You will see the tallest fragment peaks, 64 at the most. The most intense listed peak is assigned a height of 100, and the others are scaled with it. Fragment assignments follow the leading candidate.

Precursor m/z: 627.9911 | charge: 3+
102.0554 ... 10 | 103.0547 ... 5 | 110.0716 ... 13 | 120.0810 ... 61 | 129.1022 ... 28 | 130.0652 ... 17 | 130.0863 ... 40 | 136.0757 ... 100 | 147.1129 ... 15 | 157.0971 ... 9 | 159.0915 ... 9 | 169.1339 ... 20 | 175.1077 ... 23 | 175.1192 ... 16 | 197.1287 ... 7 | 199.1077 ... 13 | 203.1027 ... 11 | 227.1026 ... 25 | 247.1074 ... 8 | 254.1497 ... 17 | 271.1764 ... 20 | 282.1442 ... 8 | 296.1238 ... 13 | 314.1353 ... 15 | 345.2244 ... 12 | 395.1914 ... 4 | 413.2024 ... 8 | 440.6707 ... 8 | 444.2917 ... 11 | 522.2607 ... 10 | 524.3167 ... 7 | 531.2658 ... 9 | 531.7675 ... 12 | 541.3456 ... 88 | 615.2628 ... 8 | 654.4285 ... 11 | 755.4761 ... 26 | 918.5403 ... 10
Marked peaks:
y1	175.1192
y3	345.2244
y4	444.2917
y5	541.3456
y5++	271.1764
y6	654.4285
y7	755.4761
y8	918.5403
b2	203.1027
y5-NH3	524.3167
b3-H2O	282.1442
a2	175.1077
VG-CO internal	129.1022
VG internal	157.0971
PV-CO internal	169.1339
PV internal	197.1287
TP internal	199.1077
PE internal	227.1026
PVG internal	254.1497
PES-H2O internal	296.1238
PES internal	314.1353
PESV internal	413.2024
PESVSD internal	615.2628
E immonium	102.0554
F immonium	120.0810
Y immonium	136.0757
Potential peptides:
#1 TTPESVSDFYTLPVGIR (0.99)
Mods: none
Error: -0.3 ppm
Explained intensity: 80%
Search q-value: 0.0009
Measured neutral mass: 1880.951 Da

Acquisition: Derived from Rattus norvegicus. Sample details: method: nanoLC-MS/MS, data-dependent acquisition, label-free. The proteins underwent trypsin digestion.